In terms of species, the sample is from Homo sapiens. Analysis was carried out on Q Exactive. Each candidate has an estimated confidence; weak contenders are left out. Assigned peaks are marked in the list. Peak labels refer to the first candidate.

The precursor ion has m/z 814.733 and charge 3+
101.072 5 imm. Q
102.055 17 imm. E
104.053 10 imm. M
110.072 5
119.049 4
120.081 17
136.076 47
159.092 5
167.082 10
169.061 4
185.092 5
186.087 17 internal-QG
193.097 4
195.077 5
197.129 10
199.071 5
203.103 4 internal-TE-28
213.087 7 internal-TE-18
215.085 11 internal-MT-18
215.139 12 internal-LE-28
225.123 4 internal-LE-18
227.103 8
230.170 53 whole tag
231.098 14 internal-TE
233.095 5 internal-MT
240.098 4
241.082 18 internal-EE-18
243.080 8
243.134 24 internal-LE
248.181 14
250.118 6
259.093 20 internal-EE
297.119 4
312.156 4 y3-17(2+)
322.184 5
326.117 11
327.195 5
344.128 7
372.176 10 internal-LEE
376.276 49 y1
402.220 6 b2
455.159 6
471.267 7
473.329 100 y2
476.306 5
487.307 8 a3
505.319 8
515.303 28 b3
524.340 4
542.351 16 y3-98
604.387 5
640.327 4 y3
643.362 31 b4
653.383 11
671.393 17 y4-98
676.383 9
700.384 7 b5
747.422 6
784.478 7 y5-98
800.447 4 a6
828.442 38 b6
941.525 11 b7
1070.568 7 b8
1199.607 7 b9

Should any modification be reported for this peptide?
Yes. Present: a TMT 6/10/11-plex tag on the N-terminus, phosphorylation on S15 and a TMT 6/10/11-plex tag on K17.

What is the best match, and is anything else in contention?
* (+229.16)-DGLQGQLEEMTELES(+79.97)PK(+229.16): 99%

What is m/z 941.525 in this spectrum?
m/z 941.525 is assigned as b7, that is, the first 7 residues (DGLQGQL), charge 1+.